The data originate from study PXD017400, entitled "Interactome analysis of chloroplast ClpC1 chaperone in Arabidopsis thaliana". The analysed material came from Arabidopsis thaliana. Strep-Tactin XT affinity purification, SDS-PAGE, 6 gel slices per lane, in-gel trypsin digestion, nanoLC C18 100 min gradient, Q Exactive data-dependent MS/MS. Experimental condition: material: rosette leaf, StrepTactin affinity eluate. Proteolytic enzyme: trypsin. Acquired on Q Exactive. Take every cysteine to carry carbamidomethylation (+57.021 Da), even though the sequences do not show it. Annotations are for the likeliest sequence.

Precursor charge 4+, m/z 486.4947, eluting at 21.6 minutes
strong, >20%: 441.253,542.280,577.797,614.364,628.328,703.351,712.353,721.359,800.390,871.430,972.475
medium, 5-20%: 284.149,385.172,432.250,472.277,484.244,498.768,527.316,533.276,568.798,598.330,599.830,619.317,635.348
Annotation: 385.172 = b4-H2O | 432.250 = y8-H2O++ | 441.253 = y8++ | 484.244 = b5-H2O | 498.768 = y9++ | 533.276 = y10-H2O++ | 542.280 = y10++ | 568.798 = y11-H2O++ | 577.797 = y11++ | 619.317 = y12-H2O++ | 628.328 = y12++ | 712.353 = y14-H2O++ | 721.359 = y14++
Best match: TVDSVGETASDVREAAAHK
Estimated confidence: 0.90
PTMs: none; Theoretical neutral mass: 1941.9392 Da; Error: +5.4 ppm; Bonds covered: 6 of 18; Order not shown by the fragments: T1-V5, G6-E7, V12-K19